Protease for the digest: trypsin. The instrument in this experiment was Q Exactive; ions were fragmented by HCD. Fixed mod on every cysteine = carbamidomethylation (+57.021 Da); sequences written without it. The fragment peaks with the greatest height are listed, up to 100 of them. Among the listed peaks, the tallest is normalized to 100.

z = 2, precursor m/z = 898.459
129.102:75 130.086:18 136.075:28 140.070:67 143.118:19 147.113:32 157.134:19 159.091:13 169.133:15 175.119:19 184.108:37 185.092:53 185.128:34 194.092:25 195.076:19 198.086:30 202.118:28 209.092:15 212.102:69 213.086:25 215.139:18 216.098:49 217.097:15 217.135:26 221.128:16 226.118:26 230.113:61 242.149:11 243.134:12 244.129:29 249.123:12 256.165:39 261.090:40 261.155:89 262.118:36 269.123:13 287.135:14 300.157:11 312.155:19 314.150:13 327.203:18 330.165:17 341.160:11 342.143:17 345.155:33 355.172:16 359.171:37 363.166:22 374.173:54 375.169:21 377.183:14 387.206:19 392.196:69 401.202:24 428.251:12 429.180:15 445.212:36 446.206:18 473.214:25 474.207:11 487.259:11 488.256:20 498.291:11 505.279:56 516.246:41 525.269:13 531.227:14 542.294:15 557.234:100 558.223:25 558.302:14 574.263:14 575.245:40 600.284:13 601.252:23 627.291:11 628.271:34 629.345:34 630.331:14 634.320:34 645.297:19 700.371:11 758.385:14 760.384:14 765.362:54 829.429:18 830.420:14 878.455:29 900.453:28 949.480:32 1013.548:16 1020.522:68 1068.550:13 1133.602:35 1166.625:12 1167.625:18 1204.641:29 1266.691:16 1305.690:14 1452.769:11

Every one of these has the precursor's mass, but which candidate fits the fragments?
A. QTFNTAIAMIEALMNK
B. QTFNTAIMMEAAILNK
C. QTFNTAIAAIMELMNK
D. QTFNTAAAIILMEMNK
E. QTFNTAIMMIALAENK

The peptide is QTFNTAIAAIMELMNK (C).

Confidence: 0.99
Annotated peaks: 129.102 is y1-18, 130.086 is y1-17, 147.113 is y1, 157.134 is AI-28 internal, 185.128 is AI internal, 198.086 is NT-18 internal, 202.118 is a2, 212.102 is b2-18, 213.086 is b2-17, 215.139 is EL-28 internal, 216.098 is NT internal, 221.128 is TF-28 internal, 230.113 is b2, 243.134 is EL internal, 244.129 is y2-17, 249.123 is TF internal, 256.165 is AIA internal, 261.090 is ME internal, 261.155 is y2, 262.118 is FN internal, 269.123 is NTA-18 internal, 287.135 is NTA internal, 327.203 is AIAA internal, 345.155 is TFN-18 internal, 359.171 is b3-18, 363.166 is TFN internal, 374.173 is IME internal, 375.169 is y3-17, 377.183 is b3, 387.206 is AAIM internal, 392.196 is y3, 445.212 is AIME internal, 473.214 is b4-18, 487.259 is IMEL internal, 488.256 is y4-17, 505.279 is y4, 558.302 is y10-18^2, 574.263 is b5-18, 575.245 is b5-17, 634.320 is y5, 645.297 is b6-18, 758.385 is b7-18, 765.362 is y6, 900.453 is b9-18, 949.480 is y8, 1013.548 is b10-18, 1020.522 is y9, 1133.602 is y10, 1204.641 is y11, 1305.690 is y12